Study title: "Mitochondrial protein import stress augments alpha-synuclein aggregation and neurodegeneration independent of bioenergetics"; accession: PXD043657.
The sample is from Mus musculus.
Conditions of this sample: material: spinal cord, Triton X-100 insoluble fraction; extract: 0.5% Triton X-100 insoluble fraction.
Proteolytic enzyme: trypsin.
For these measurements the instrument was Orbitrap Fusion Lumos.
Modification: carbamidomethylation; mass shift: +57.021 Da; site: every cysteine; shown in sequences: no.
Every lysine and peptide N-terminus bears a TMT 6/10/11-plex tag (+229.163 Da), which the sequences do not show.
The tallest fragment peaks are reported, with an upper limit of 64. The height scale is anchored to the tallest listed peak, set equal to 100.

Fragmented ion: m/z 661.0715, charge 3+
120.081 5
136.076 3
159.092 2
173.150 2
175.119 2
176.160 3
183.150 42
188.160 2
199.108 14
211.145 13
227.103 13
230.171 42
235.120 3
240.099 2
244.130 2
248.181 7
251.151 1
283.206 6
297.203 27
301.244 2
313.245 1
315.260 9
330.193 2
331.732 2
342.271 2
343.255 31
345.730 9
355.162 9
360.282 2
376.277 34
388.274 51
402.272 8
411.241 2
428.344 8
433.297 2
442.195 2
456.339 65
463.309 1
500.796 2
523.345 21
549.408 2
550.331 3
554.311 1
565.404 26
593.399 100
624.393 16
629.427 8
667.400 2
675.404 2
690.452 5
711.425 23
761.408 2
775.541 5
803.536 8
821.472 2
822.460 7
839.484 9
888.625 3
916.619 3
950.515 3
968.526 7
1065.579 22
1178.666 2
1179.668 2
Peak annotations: F immonium 120.08 | internal PI-CO 183.15 | internal PE-CO 199.11 | internal PI 211.15 | internal PE 227.10 | cleaved tag 230.17 | internal HP 235.12 | internal LH 251.15 | b3^2 297.20 | a1 315.26 | b1 343.26 | b4^2 345.73 | internal PEQ 355.16 | y1 376.28 | b5^2 402.27 | y5-H2O^2 411.24 | a2 428.34 | internal PEQS 442.20 | b2 456.34 | y2 523.35 | a3 565.40 | b3 593.40 | y3 624.39 | b4 690.45 | y4 711.43 | a5 775.54 | b5 803.54 | y5-H2O 821.47 | y5-NH3 822.46 | y5 839.48 | a6 888.63 | b6 916.62 | y6-H2O 950.52 | y6 968.53 | y7 1065.58 | y8 1178.67 | y8 M+1 1179.67
Candidate: LLHPIIPEQSTFK, high, 99%
Mods: only the fixed ones
Molecular formula: C88[13C]8H155N19[15N]2O23
Bonds covered: 12 of 12
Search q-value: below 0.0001
Neutral mass: 1980.193 Da
Order not fixed by the main ion series: none